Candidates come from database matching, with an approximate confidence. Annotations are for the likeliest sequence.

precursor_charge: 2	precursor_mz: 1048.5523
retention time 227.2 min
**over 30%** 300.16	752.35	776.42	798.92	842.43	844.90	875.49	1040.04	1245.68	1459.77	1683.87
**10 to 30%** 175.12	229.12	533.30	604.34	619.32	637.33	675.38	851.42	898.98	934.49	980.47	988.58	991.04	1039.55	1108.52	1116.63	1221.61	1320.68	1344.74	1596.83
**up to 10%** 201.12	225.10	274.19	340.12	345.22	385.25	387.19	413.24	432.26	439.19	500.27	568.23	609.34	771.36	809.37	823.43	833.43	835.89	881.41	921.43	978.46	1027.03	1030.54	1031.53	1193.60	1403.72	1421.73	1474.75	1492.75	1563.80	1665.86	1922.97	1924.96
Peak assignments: {"y1 +R": 175.12, "y2 +V": 274.19, "y3 +A": 345.22, "y4 +S": 432.26, "y5 +T": 533.30, "y6 +A": 604.34, "y7 +A": 675.38, "y8 +T": 776.42, "y9 +V": 875.49, "y10 +I": 988.58, "y11 +Q": 1116.63, "y12 +E": 1245.68, "y13 +V": 1344.74, "y14 +D": 1459.77, "y15 +H": 1596.83, "y15++": 798.92, "y16 +S": 1683.87, "y16++": 842.43, "y17++ +I": 898.98, "y18++ +A": 934.49, "y19++ +L": 991.04, "b2 +DL": 229.12, "b3 +A": 300.16, "b4 +I": 413.24, "b5 +S": 500.27, "b6 +H": 637.33, "b7 +D": 752.35, "b8 +V": 851.42, "b9 +E": 980.47, "b10 +Q": 1108.52, "b11 +I": 1221.61, "b12 +V": 1320.68, "b13 +T": 1421.73, "b14 +A": 1492.75, "b15 +A": 1563.80, "y16-H2O": 1665.86, "y16-H2O++": 833.43, "b6-H2O": 619.32, "b13-H2O": 1403.72, "b14-H2O": 1474.75, "a2": 201.12, "a4": 385.25, "a6": 609.34, "a8": 823.43, "prec-H2O++": 1039.55, "prec-NH3++": 1040.04, "internal SH": 225.10, "internal SHD": 340.12, "internal SHDV": 439.19}
Potential peptides:
#1 DLAISHDVEQIVTAATSAVR [0.99]
Elemental formula: C89H150N26O32
Theoretical neutral mass: 2095.0909 Da
Bond coverage: 19 of 19
Order taken from the database: none

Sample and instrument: Conditions of this sample: organism: Synechococcus; treatment: cyanophage infection. Protease for the digest: trypsin. Recorded with HCD fragmentation (instrument: Q Exactive).